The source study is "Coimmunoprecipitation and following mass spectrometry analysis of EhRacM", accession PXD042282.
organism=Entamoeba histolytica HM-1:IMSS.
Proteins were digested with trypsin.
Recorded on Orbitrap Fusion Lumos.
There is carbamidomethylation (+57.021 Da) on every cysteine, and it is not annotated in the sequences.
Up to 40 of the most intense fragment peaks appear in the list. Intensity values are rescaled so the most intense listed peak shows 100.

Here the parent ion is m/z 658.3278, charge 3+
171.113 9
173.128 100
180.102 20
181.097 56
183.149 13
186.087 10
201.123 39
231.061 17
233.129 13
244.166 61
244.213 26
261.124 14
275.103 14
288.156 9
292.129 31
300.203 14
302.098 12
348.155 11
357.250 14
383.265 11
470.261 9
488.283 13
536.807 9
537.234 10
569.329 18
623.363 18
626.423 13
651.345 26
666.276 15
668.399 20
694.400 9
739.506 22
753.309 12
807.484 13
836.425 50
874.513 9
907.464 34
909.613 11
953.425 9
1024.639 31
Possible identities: {"SISPYFEELAGQYNNIK": "90%"}
Calculated monoisotopic mass: 1971.9578 Da
Matched intensity: 37%
Cleavages seen: 7 of 16
From protein: Thioredoxin (EHI_004490, C4LYR0)
Protein positions: 36-52
Species: Entamoeba histolytica
Observed mass: 1971.962 Da
Order not shown by the fragments: S1-I2, P4-E8, G11-Q12, N14-K17
Assignments: 488.283 = y4 | 651.345 = y5 | 836.425 = y7 | 907.464 = y8 | 201.123 = b2 | 288.156 = b3 | 953.425 = b8 | 173.128 = a2 | 348.155 = int. SPY | 537.234 = int. PYFE | 666.276 = int. PYFEE
Looks chimeric with: YQDGILAVVIPK (2+), giving 244.166 = y2 | 292.129 = b2 | 357.250 = y3 | 626.423 = y6 | 739.506 = y7 | 909.613 = y9 | 1024.639 = y10